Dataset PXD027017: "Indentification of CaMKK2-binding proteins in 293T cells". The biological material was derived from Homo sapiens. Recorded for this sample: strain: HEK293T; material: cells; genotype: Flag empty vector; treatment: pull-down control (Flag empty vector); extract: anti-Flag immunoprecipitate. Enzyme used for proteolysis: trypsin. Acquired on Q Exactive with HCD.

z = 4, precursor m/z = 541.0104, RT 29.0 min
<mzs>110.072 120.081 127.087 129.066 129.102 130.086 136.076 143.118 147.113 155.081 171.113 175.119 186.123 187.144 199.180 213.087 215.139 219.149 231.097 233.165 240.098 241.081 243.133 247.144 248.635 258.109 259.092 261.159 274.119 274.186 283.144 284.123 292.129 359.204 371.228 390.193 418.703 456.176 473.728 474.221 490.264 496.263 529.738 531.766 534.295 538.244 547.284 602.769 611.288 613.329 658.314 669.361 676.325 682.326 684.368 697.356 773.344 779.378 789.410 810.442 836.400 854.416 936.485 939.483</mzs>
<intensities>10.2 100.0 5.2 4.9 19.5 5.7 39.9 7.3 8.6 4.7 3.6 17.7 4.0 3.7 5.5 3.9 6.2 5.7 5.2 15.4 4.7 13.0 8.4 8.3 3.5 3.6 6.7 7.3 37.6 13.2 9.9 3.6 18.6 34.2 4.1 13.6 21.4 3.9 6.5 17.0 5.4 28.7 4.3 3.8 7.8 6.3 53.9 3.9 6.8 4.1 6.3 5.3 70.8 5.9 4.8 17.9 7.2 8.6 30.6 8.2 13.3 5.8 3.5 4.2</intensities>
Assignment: KIEYYLEEEQGPADHPSR - very high
Molecular formula: C95H141N25O33
Calculated monoisotopic mass: 2160.0124 Da
Matched intensity: 35%
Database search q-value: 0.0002
Organism: Homo sapiens
Precursor neutral mass: 2160.012 Da
Stretches of unproven order: K1-E3, E8-Q10, P16-S17
Fragment ions:
Y immonium 136.076
y3 359.204
y4 496.263
y8++ 418.703
b5 697.356
y1 175.119
y9-NH3++ 474.221
y7++ 390.193
y8 836.400
H immonium 110.072
y7 779.378
b6 810.442
b4 534.295
y5 611.288
y9-H2O++ 473.728
y10-H2O++ 538.244
y6 682.326
a5 669.361
b7 939.483
b3 371.228
int(EYY) 456.176
y11-H2O++ 602.769
int(PAD) 284.123
y4++ 248.635